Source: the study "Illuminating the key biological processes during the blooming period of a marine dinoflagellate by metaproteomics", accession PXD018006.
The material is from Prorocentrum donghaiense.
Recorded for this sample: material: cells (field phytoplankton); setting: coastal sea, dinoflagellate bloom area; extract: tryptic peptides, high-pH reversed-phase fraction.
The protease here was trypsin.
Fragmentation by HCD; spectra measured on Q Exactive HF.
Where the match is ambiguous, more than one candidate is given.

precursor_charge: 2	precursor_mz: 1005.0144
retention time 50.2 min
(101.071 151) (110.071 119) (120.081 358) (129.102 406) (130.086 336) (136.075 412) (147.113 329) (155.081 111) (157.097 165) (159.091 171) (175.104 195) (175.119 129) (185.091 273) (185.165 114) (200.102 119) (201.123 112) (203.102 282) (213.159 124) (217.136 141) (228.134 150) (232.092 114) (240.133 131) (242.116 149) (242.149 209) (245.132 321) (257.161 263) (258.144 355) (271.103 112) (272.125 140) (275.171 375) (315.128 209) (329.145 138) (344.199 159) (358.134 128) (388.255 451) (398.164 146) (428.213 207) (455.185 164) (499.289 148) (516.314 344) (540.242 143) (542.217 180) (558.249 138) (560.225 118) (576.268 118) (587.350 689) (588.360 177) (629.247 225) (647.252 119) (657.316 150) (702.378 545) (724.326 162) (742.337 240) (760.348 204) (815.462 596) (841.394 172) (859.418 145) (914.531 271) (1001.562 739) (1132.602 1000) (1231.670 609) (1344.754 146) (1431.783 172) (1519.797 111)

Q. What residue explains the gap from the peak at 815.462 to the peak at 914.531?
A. The gap amounts to 99.069; the matching residue is valine (V) at residue mass 99.068.

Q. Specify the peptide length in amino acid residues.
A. Residues: 20.

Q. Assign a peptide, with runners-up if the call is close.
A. TTSGSGSSLVMSVLDAQIQK (99%)

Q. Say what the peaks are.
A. y1 (147.113), y2 (275.171), y3 (388.255), y4 (516.314), y5 (587.350), y6 (702.378), y7 (815.462), y8 (914.531), y9 (1001.562), y10 (1132.602), y11 (1231.670), y12 (1344.754), y13 (1431.783), b2 (203.102), y1-H2O (129.102), y1-NH3 (130.086), y2-H2O (257.161), y2-NH3 (258.144), y4-NH3 (499.289), b2-H2O (185.091), b3-H2O (272.125), b4-H2O (329.145), b7-H2O (560.225), b9-H2O (760.348), b10-H2O (859.418), int LV-CO (185.165), int AQ (200.102), int SL (201.123), int LV (213.159), int SGS (232.092), int QI (242.149), int DAQ (315.128), int LVM (344.199), int LDAQ (428.213), Q immonium (101.071)

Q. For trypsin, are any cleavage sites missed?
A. No missed sites.